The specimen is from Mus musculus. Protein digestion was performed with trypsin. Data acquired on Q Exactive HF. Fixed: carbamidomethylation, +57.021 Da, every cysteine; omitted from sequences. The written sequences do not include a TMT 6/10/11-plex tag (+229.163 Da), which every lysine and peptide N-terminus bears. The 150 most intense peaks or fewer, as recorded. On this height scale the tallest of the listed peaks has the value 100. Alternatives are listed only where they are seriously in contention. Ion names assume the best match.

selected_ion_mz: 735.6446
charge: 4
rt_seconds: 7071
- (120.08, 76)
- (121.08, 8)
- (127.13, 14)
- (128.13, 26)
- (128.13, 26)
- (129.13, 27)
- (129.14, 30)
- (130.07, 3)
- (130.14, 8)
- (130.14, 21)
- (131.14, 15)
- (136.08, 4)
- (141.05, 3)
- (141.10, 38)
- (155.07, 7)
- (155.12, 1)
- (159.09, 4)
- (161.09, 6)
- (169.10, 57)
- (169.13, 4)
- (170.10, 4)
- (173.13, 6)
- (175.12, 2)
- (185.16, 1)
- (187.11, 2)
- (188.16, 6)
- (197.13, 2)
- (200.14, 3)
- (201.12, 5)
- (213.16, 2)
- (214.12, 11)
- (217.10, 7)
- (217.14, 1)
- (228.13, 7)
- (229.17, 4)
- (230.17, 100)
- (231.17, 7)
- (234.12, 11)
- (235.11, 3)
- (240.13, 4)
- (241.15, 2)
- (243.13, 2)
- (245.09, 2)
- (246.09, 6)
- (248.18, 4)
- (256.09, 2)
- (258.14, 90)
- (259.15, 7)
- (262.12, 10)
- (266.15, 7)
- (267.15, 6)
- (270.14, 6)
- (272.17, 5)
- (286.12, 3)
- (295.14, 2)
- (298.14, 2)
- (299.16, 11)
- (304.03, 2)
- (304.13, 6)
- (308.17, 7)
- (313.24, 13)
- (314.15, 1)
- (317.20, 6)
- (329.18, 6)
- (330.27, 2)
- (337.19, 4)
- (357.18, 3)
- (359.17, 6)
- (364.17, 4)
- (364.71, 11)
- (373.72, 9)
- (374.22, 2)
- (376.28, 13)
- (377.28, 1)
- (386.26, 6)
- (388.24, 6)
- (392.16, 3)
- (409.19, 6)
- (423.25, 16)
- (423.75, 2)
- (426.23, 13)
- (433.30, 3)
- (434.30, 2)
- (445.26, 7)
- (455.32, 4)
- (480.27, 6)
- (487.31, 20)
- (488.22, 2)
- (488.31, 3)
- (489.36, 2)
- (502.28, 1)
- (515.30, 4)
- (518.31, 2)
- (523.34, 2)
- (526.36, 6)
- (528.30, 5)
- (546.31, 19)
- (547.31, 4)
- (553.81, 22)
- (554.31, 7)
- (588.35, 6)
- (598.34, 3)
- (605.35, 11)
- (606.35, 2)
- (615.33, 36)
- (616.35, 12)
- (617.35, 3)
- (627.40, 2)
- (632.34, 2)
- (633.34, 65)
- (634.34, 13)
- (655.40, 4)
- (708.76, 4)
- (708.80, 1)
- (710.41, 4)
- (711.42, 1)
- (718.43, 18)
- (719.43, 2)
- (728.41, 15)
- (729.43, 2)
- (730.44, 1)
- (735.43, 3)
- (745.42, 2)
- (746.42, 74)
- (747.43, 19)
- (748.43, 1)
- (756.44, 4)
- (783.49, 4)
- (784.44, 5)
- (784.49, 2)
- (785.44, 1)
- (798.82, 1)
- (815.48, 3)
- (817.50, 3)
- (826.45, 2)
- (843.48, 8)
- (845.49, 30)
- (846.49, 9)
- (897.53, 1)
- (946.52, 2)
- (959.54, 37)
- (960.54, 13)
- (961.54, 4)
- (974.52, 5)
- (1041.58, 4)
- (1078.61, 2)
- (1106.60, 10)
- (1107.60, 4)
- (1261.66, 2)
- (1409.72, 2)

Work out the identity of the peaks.
120.08 F immonium, 121.08 F immonium isotope, 127.13 reporter ion, 128.13 reporter ion, 128.13 reporter ion, 129.13 reporter ion, 129.14 reporter ion, 130.14 reporter ion, 130.14 reporter ion, 131.14 reporter ion, 141.10 int(PA-CO), 161.09 y_2, 169.10 int(PA), 170.10 int(PA) isotope, 173.13 int(SL-CO), 185.16 int(LV-CO), 200.14 int(NL-CO), 201.12 int(SL), 213.16 int(LV), 214.12 int(VN), 217.10 int(FS-H2O), 228.13 int(NL), 230.17 intact tag, 231.17 intact tag isotope, 234.12 int(NF-CO), 235.11 int(FS), 240.13 y_3-H2O, 243.13 int(LE), 246.09 int(MN), 258.14 y_3, 259.15 y_3 isotope, 262.12 int(NF), 266.15 int(PAP), 267.15 int(FF-CO), 295.14 int(FF), 317.20 b_1, 329.18 y_4, 337.19 int(PAPA), 357.18 int(NLE), 359.17 int(LMN), 388.24 b_2, 409.19 int(NFF), 426.23 y_5, 445.26 b_3, 455.32 int(KP), 487.31 int(EK), 488.22 int(MNLE), 488.31 int(EK) isotope, 518.31 a_4, 526.36 int(KPA), 528.30 b_4-H2O, 546.31 b_4, 547.31 b_4 isotope, 598.34 int(EEK-H2O), 605.35 a_5, 606.35 a_5 isotope, 615.33 b_5-H2O, 616.35 int(EEK), 617.35 int(EEK) isotope, 633.34 b_5, 634.34 b_5 isotope, 655.40 int(EKPA), 718.43 a_6, 719.43 a_6 isotope, 728.41 b_6-H2O, 729.43 int(LEEK), 730.44 int(LEEK) isotope, 746.42 b_6, 747.43 b_6 isotope, 748.43 b_6 2nd isotope, 783.49 y_6, 784.49 y_6 isotope, 817.50 a_7, 845.49 b_7, 846.49 b_7 isotope, 959.54 b_8, 960.54 b_8 isotope, 961.54 b_8 2nd isotope, 1041.58 y_8, 1078.61 a_9, 1106.60 b_9, 1107.60 b_9 isotope, 1409.72 b_12-H2O

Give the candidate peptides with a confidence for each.
SAGTSLVNFFSSLMNLEEKPAPAA (99%)